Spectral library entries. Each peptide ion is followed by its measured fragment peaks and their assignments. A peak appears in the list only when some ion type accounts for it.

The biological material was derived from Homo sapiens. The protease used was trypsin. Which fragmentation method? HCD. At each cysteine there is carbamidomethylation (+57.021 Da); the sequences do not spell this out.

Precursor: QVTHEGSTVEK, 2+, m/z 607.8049
MZ 129.103 INT 7 <y1-18>
MZ 130.087 INT 6 <y1-17>
MZ 147.113 INT 14 <y1>
MZ 200.140 INT 16 <a2>
MZ 210.124 INT 5 <b2-18>
MZ 211.108 INT 1 <b2-17>
MZ 228.135 INT 7 <b2>
MZ 239.114 INT 3 <int TH>
MZ 258.145 INT 11 <y2-18>
MZ 276.156 INT 12 <y2>
MZ 311.172 INT 3 <b3-18>
MZ 312.156 INT 2 <b3-17>
MZ 329.183 INT 3 <b3>
MZ 375.225 INT 3 <y3>
MZ 411.692 INT 2 <b8-18^2>
MZ 443.718 INT 11 <y8^2>
MZ 448.232 INT 2 <b4-18>
MZ 449.216 INT 5 <b4-17>
MZ 476.273 INT 2 <y4>
MZ 485.237 INT 2 <y9-18^2>
MZ 494.242 INT 17 <y9^2>
MZ 525.748 INT 3 <b10-18^2>
MZ 543.776 INT 4 <y10^2>
MZ 563.305 INT 2 <y5>
MZ 577.276 INT 3 <b5-18>
MZ 578.259 INT 6 <b5-17>
MZ 595.285 INT 2 <b5>
MZ 598.801 INT 74 <prec-18^2>
MZ 599.295 INT 100 <prec-17^2>
MZ 620.327 INT 16 <y6>
MZ 635.280 INT 2 <b6-17>
MZ 722.313 INT 2 <b7-17>
MZ 731.359 INT 3 <y7-18>
MZ 749.370 INT 17 <y7>
MZ 822.376 INT 4 <b8-18>
MZ 823.362 INT 5 <b8-17>
MZ 840.387 INT 2 <b8>
MZ 886.428 INT 14 <y8>
MZ 921.444 INT 6 <b9-18>
MZ 922.434 INT 4 <b9-17>
MZ 939.455 INT 3 <b9>
MZ 969.465 INT 2 <y9-18>
MZ 987.476 INT 32 <y9>
MZ 1050.487 INT 5 <b10-18>
MZ 1051.474 INT 9 <b10-17>
MZ 1068.498 INT 5 <b10>
Reliability: 99%

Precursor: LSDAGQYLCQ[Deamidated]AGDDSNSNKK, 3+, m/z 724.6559
MZ 173.129 INT 43 <a2>
MZ 186.088 INT 9 <int GQ>
MZ 187.072 INT 9 <int DA>
MZ 201.124 INT 38 <b2>
MZ 257.125 INT 7 <int AGQ>
MZ 274.104 INT 9 <int SDA>
MZ 275.208 INT 9 <y2>
MZ 298.140 INT 23 <b3-18>
MZ 316.151 INT 32 <b3>
MZ 349.152 INT 13 <int GQY>
MZ 359.193 INT 9 <a4>
MZ 372.152 INT 10 <int DAGQ>
MZ 387.188 INT 10 <b4>
MZ 476.284 INT 9 <y4>
MZ 482.722 INT 7 <y9^2>
MZ 572.268 INT 9 <b6>
MZ 662.777 INT 24 <y12^2>
MZ 677.358 INT 24 <y6>
MZ 717.322 INT 9 <b7-18>
MZ 719.319 INT 32 <y13^2>
MZ 735.332 INT 16 <b7>
MZ 792.386 INT 21 <y7>
MZ 800.850 INT 60 <y14^2>
MZ 848.416 INT 8 <b8>
MZ 856.369 INT 16 <y15-17^2>
MZ 864.880 INT 11 <y15^2>
MZ 884.880 INT 11 <y16-17^2>
MZ 893.390 INT 79 <y16^2>
MZ 907.412 INT 11 <y8>
MZ 920.398 INT 7 <y17-17^2>
MZ 928.909 INT 50 <y17^2>
MZ 964.434 INT 64 <y9>
MZ 977.913 INT 15 <y18-17^2>
MZ 986.422 INT 92 <y18^2>
MZ 1020.933 INT 16 <y19-18^2>
MZ 1029.938 INT 100 <y19^2>
MZ 1035.470 INT 45 <y10>
MZ 1146.504 INT 9 <y11-18>
MZ 1164.514 INT 35 <y11>
MZ 1307.523 INT 12 <y12-17>
MZ 1324.545 INT 61 <y12>
MZ 1437.628 INT 30 <y13>
MZ 1600.690 INT 17 <y14>
Reliability: 99%